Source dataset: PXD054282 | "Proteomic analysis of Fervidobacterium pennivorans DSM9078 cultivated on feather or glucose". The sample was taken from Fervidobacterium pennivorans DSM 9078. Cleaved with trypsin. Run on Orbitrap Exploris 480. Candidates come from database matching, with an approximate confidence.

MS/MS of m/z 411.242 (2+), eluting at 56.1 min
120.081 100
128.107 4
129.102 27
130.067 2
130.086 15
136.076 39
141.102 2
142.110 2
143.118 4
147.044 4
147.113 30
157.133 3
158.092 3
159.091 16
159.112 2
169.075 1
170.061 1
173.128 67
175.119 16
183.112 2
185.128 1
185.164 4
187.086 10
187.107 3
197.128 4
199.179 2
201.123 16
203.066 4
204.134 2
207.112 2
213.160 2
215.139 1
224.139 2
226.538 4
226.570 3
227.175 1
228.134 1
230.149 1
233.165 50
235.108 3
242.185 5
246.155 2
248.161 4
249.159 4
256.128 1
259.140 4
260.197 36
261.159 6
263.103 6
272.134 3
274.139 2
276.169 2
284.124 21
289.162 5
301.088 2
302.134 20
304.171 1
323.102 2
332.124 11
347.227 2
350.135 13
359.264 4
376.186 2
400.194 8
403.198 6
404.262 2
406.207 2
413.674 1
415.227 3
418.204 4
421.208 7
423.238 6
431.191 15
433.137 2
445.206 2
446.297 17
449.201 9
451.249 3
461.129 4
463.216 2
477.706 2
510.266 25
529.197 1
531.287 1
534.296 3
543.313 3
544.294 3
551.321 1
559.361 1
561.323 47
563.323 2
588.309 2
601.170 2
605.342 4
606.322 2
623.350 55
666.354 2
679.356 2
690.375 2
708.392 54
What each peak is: y1 +K at 147.113, y2 +I at 260.197, y3 +V at 359.264, y4 +S at 446.297, y5 +D at 561.323, y6 +F at 708.392, b2 +LF at 261.159, b3 +D at 376.186, b4 +S at 463.216, y1-H2O at 129.102, y1-NH3 at 130.086, y2-H2O at 242.185, y4-NH3++ at 215.139, y5-H2O at 543.313, y5-NH3 at 544.294, y6-H2O at 690.375, b4-H2O at 445.206, a2 at 233.165, internal SV-CO at 159.112, internal VI-CO at 185.164, internal SV at 187.107, internal DS at 203.066, internal VI at 213.160, internal FD-CO at 235.108, internal FD at 263.103, internal DSV-H2O at 284.124, internal DSV at 302.134, internal FDS-H2O at 332.124, internal FDS at 350.135, internal FDSV at 449.201, imm. F at 120.081
Match: LFDSVIK [almost certain, 99%]
Calculated mass: 820.4695 Da
Bonds covered: 6 of 6
Protein match: Methyl-accepting chemotaxis protein (Ferpe_0218, H9UA26)
Location: 92-98